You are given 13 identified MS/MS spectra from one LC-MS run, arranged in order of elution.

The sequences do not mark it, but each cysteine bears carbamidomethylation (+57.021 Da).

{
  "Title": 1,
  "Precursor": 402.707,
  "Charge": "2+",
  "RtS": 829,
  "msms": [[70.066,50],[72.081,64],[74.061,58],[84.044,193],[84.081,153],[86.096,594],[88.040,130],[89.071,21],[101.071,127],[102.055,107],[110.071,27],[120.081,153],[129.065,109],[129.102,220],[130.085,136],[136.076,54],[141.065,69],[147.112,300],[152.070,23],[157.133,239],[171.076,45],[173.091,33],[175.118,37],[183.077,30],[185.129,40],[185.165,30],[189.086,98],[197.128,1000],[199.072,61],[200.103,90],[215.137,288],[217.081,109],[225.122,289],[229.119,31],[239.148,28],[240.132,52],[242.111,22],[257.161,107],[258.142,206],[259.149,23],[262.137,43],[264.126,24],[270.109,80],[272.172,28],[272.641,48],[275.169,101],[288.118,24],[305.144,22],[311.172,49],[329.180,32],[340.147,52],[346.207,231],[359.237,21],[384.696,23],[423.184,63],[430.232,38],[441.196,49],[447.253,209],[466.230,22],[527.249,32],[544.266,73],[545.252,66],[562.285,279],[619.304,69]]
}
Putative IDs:
* ELDTAQK 99%
Ions assigned: y1 at 147.11; y2 at 275.17; y3 at 346.21; y4 at 447.25; y5 at 562.29; y1-H2O at 129.10; y1-NH3 at 130.09; y2-H2O at 257.16; y2-NH3 at 258.14; y3-NH3 at 329.18; y4-NH3 at 430.23; y5-H2O at 544.27; y5-NH3 at 545.25; y5-H2O^2+ at 272.64; b2-H2O at 225.12; b3-H2O at 340.15; b4-H2O at 441.20; a1 at 102.06; a2 at 215.14; int TA at 173.09; int DT-CO at 189.09; int DT-H2O at 199.07; int AQ at 200.10; int DT at 217.08; int LD at 229.12; int DTA-H2O at 270.11; int DTA at 288.12; imm. T at 74.06; imm. E-H2O at 84.04; imm. K-NH3 at 84.08; imm. L/I at 86.10; imm. D at 88.04; imm. Q at 101.07

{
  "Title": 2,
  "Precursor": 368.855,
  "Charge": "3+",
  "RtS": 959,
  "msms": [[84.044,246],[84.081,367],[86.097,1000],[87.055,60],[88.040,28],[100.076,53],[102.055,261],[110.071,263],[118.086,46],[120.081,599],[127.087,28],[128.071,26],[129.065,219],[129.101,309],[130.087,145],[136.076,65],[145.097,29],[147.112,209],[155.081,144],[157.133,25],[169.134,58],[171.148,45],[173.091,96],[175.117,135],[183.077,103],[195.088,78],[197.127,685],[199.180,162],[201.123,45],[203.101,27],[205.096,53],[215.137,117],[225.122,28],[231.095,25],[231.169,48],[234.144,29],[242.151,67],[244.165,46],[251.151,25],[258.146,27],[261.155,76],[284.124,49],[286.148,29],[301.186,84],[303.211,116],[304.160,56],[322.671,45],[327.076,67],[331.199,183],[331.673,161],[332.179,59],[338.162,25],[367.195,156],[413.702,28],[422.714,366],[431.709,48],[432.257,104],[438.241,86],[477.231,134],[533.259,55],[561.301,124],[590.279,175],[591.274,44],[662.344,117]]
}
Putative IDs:
* EIEATEERK 99%
Ions assigned: y1 at 147.11; y2 at 303.21; y3 at 432.26; y4 at 561.30; y5 at 662.34; y5^2+ at 331.67; y6^2+ at 367.20; y7^2+ at 431.71; y1-H2O at 129.10; y1-NH3 at 130.09; y5-H2O^2+ at 322.67; y7-H2O^2+ at 422.71; b2-H2O at 225.12; a1 at 102.06; a2 at 215.14; imm. E-H2O at 84.04; imm. K-NH3 at 84.08; imm. L/I at 86.10

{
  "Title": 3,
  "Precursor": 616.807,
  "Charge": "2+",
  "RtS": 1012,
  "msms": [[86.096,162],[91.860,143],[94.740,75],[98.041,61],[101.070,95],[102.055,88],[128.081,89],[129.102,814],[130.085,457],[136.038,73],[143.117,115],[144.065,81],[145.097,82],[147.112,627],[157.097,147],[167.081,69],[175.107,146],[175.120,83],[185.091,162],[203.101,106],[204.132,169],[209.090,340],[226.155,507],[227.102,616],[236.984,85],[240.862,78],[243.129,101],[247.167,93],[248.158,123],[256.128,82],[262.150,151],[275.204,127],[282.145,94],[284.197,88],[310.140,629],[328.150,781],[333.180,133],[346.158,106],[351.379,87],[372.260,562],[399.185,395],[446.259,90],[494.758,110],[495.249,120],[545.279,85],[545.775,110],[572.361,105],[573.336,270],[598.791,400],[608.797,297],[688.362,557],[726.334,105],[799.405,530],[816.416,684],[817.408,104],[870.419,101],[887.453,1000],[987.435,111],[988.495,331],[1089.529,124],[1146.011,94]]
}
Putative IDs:
* (ac)-TTTAQDNSPKK 99%
Ions assigned: y1 at 147.11; y2 at 275.20; y3 at 372.26; y5 at 573.34; y6 at 688.36; y7 at 816.42; y8 at 887.45; y9 at 988.50; y9^2+ at 494.76; y10^2+ at 545.28; b1 at 144.07; b3 at 346.16; y1-H2O at 129.10; y1-NH3 at 130.09; y7-NH3 at 799.41; y8-NH3 at 870.42; b2-H2O at 227.10; b3-H2O at 328.15; b4-H2O at 399.19; int SP-CO at 157.10; int SP-H2O at 167.08; int TT-CO at 175.11; int SP at 185.09; int TT at 203.10; int PK at 226.16; imm. Q at 101.07

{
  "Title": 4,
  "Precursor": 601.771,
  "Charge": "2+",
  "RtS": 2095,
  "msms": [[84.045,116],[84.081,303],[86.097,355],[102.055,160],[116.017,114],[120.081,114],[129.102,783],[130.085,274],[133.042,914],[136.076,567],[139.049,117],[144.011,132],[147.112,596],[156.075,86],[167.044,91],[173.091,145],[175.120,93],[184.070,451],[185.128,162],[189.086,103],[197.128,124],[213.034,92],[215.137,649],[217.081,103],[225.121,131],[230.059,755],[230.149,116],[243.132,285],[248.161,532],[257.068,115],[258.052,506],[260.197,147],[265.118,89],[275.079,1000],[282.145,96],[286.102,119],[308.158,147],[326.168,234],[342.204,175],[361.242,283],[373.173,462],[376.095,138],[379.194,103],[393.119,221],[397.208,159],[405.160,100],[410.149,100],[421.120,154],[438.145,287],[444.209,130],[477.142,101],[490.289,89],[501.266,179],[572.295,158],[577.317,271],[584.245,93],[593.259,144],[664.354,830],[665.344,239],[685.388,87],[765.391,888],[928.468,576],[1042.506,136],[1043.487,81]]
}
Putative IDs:
* CNYTSSELTK 99%
Ions assigned: y1 at 147.11; y2 at 248.16; y3 at 361.24; y4 at 490.29; y5 at 577.32; y6 at 664.35; y7 at 765.39; y8 at 928.47; y9 at 1042.51; b2 at 275.08; b3 at 438.15; y1-H2O at 129.10; y1-NH3 at 130.09; y2-H2O at 230.15; b2-H2O at 257.07; b2-NH3 at 258.05; b3-NH3 at 421.12; a1 at 133.04; a3 at 410.15; prec-NH3^2+ at 593.26; int TS at 189.09; int LT-H2O at 197.13; int LT at 215.14; int SE at 217.08; int EL-H2O at 225.12; int EL at 243.13; int YT at 265.12; int TSSE at 405.16; imm. E-H2O at 84.05; imm. K-NH3 at 84.08; imm. L/I at 86.10; imm. E at 102.06; imm. Y at 136.08

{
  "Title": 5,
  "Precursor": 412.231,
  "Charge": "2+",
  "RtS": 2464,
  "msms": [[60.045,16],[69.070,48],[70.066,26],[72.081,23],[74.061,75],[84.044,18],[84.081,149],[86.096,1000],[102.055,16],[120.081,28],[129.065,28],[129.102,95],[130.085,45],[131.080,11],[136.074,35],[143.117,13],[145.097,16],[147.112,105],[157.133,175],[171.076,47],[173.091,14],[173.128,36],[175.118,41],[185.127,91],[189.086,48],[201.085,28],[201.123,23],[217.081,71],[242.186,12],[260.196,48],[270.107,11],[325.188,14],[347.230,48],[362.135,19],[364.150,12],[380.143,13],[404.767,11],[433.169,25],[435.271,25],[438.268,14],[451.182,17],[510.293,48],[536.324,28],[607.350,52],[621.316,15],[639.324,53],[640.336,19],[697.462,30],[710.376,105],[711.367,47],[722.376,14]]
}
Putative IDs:
* IAEYSLK 99%
Ions assigned: y1 at 147.11; y2 at 260.20; y3 at 347.23; y4 at 510.29; y5 at 639.32; y6 at 710.38; b2 at 185.13; y1-H2O at 129.10; y1-NH3 at 130.09; y2-H2O at 242.19; y5-H2O at 621.32; a2 at 157.13; int AE-CO at 173.09; int SL-CO at 173.13; int AE at 201.09; int SL at 201.12; int EYS-H2O at 362.14; int AEY at 364.15; int EYS at 380.14; int AEYS at 451.18; imm. S at 60.05; imm. E-H2O at 84.04; imm. K-NH3 at 84.08; imm. L/I at 86.10; imm. E at 102.06; imm. Y at 136.07

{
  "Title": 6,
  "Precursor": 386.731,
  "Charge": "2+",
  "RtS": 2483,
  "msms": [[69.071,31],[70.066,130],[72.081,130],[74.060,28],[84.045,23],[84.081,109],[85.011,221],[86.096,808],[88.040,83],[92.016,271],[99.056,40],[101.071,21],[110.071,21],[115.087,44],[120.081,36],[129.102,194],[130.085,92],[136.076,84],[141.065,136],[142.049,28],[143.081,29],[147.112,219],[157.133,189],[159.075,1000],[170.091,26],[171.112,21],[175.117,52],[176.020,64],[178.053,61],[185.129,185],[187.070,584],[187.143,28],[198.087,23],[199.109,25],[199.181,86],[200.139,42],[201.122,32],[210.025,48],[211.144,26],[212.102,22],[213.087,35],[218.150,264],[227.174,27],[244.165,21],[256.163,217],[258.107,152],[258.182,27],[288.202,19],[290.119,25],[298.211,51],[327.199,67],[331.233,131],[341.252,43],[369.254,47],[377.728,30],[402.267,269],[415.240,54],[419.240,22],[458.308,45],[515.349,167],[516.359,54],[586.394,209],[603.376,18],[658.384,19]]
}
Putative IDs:
* DAAIALAK 99%
Ions assigned: y1 at 147.11; y2 at 218.15; y3 at 331.23; y4 at 402.27; y5 at 515.35; y5^2+ at 258.18; y6 at 586.39; b2 at 187.07; b3 at 258.11; y1-H2O at 129.10; y1-NH3 at 130.09; y2-H2O at 200.14; y2-NH3 at 201.12; a1 at 88.04; a2 at 159.08; prec-H2O^2+ at 377.73; int AA-CO at 115.09; int AA at 143.08; int AI-CO at 157.13; int AI at 185.13; int AAI at 256.16; int IAL at 298.21; int AAIA at 327.20; imm. K-NH3 at 84.08; imm. L/I at 86.10

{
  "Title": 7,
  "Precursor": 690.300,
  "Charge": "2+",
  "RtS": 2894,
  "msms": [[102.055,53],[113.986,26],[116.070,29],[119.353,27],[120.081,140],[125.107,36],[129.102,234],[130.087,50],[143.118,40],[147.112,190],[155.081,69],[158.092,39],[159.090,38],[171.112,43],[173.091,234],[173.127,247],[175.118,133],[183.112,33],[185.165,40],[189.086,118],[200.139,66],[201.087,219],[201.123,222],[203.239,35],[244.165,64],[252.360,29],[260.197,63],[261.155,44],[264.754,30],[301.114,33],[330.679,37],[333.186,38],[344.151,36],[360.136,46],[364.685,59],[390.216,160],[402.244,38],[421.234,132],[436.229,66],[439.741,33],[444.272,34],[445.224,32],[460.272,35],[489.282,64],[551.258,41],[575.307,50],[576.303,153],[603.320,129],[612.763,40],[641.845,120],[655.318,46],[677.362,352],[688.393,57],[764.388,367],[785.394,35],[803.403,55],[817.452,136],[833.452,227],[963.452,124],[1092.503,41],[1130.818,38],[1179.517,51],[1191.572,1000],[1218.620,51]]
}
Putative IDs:
* AESECDLDAEIK 99%
Ions assigned: y1 at 147.11; y2 at 260.20; y4 at 460.27; y5 at 575.31; y6 at 688.39; y7 at 803.40; y8 at 963.45; y9 at 1092.50; y10 at 1179.52; b2 at 201.09; y1-H2O at 129.10; y1-NH3 at 130.09; y7-H2O at 785.39; a2 at 173.09; imm. E at 102.06

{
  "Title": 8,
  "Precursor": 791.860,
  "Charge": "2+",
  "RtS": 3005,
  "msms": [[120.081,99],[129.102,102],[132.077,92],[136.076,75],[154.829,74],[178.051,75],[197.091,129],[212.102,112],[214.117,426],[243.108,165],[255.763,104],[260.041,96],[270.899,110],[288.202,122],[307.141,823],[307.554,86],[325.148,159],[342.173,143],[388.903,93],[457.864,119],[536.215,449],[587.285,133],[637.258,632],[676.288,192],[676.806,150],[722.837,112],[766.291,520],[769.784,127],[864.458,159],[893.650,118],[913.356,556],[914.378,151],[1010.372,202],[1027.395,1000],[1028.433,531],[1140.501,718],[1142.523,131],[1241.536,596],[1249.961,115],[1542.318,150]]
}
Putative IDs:
* VNQTLNFETNDCK 99%
Ions assigned: y2 at 307.14; y4 at 536.22; y5 at 637.26; y6 at 766.29; y7 at 913.36; y8 at 1027.40; y9 at 1140.50; y10 at 1241.54; b2 at 214.12; b3 at 342.17; y1-H2O at 129.10; y8-NH3 at 1010.37; y11-H2O^2+ at 676.29; y11-NH3^2+ at 676.81; b2-NH3 at 197.09; b3-NH3 at 325.15; int NQ at 243.11; imm. F at 120.08

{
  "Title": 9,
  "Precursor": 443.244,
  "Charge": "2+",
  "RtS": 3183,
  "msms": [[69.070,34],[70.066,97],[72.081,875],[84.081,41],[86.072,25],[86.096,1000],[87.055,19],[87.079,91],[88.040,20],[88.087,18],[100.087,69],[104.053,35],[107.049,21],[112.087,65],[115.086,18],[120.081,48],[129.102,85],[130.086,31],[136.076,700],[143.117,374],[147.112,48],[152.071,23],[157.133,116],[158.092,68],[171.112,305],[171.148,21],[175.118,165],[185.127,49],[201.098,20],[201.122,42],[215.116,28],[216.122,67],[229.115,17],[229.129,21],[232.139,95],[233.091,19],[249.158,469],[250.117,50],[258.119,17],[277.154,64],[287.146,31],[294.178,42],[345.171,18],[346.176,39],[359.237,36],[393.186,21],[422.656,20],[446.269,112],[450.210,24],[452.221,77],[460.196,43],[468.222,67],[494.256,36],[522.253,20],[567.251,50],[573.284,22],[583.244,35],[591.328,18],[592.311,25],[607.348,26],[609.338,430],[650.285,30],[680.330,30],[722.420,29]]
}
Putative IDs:
* YIYSLAR 99%
Ions assigned: y1 at 175.12; y3 at 359.24; y4 at 446.27; y5 at 609.34; y6 at 722.42; b2 at 277.15; y1-NH3 at 158.09; y2-NH3 at 229.13; y5-H2O at 591.33; y5-NH3 at 592.31; a2 at 249.16; int LA-CO at 157.13; int LA at 185.13; int SL at 201.12; imm. L/I at 86.10; imm. R-NH3 at 112.09; imm. Y at 136.08

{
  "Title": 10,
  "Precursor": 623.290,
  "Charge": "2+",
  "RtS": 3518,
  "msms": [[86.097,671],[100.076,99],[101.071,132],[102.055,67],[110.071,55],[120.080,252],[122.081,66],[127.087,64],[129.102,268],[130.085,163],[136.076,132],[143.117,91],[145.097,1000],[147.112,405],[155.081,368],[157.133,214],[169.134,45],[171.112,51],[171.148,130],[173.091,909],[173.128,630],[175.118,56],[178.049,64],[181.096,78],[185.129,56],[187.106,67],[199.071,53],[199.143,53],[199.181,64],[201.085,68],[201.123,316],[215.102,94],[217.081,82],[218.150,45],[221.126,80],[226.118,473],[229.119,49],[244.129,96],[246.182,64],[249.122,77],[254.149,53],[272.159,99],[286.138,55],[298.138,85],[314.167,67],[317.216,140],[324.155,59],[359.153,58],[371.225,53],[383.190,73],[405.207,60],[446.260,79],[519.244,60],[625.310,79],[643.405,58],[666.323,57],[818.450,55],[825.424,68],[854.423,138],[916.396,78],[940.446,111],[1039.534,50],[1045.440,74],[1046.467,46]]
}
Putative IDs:
* SLESYFNGSNK 99%
Ions assigned: y1 at 147.11; y4 at 405.21; y5 at 519.24; y6 at 666.32; y8 at 916.40; y9 at 1045.44; b2 at 201.12; y1-H2O at 129.10; y1-NH3 at 130.09; y2-NH3 at 244.13; a2 at 173.13; imm. L/I at 86.10; imm. E at 102.06; imm. F at 120.08; imm. Y at 136.08

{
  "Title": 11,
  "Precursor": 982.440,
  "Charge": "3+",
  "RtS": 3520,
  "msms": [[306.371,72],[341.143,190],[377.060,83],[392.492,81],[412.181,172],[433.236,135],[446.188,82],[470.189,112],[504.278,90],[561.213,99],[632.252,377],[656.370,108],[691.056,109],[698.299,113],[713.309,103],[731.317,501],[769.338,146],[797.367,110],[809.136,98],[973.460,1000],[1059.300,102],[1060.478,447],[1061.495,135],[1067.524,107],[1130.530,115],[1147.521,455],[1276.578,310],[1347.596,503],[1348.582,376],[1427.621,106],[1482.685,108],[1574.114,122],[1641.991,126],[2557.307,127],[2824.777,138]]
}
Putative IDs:
* ADSSAEAVVEEPNEAVAESSPNEEATGQK 90%
Ions assigned: y4 at 433.24; y5 at 504.28; y9 at 973.46; y10 at 1060.48; y11 at 1147.52; y12 at 1276.58; y13 at 1347.60; b6 at 561.21; b7 at 632.25; b8 at 731.32; b8-H2O at 713.31; int EPN at 341.14; int PNEA at 412.18; int EEPN at 470.19

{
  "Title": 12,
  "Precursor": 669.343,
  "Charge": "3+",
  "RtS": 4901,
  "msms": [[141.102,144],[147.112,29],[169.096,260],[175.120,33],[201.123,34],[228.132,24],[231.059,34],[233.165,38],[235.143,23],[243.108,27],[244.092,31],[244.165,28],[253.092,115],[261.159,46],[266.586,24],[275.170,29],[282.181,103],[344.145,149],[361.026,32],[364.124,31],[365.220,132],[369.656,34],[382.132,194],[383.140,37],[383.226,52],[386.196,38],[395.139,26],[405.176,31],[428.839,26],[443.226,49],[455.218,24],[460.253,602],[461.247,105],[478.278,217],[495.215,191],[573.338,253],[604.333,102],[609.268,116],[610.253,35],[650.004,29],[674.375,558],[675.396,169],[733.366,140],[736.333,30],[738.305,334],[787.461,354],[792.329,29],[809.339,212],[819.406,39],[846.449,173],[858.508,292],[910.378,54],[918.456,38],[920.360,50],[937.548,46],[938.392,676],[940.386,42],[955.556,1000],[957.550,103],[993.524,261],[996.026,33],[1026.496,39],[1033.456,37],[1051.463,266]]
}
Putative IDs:
* DHEINEAELPALTLPTSR 99%
Ions assigned: y1 at 175.12; y4 at 460.25; y5 at 573.34; y6 at 674.38; y7 at 787.46; y8 at 858.51; y9 at 955.56; y9^2+ at 478.28; b2 at 253.09; b3 at 382.13; b4 at 495.22; b5 at 609.27; b6 at 738.31; b6^2+ at 369.66; b7 at 809.34; b7^2+ at 405.18; b8 at 938.39; b9 at 1051.46; y4-NH3 at 443.23; y9-H2O at 937.55; b3-H2O at 364.12; b7-NH3 at 792.33; b8-H2O at 920.36; b9-H2O at 1033.46; int PA-CO at 141.10; int PA at 169.10; int IN at 228.13; int NE at 244.09; int LPA at 282.18; int PALT at 383.23

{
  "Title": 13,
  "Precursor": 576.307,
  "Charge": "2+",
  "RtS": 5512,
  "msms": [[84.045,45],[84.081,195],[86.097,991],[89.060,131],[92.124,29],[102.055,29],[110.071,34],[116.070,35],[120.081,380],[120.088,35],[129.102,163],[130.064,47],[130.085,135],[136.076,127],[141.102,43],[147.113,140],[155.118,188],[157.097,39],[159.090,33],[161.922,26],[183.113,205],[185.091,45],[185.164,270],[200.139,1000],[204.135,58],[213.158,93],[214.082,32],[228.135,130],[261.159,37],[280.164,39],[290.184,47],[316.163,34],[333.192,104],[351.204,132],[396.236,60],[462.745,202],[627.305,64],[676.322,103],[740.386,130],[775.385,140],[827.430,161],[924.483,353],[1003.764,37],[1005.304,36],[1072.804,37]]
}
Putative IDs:
* NLPSLFEGFK 99%
Ions assigned: y1 at 147.11; y3 at 351.20; y5 at 627.31; y6 at 740.39; y7 at 827.43; y8 at 924.48; y8^2+ at 462.75; b2 at 228.14; y1-H2O at 129.10; y1-NH3 at 130.09; y3-H2O at 333.19; a2 at 200.14; int PS-CO at 157.10; int PS at 185.09; int LF at 261.16; imm. E-H2O at 84.05; imm. K-NH3 at 84.08; imm. L/I at 86.10; imm. E at 102.06; imm. F at 120.08

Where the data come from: Species of origin: Saccharomyces cerevisiae. Conditions of this sample: strain: S288c (ATCC 204508); material: tryptic digest of whole cells with spiked-in protein digests; spike-in mixture: sample 1. Protein digestion was performed with trypsin. The measurements used Q Exactive as the mass spectrometer and HCD for fragmentation.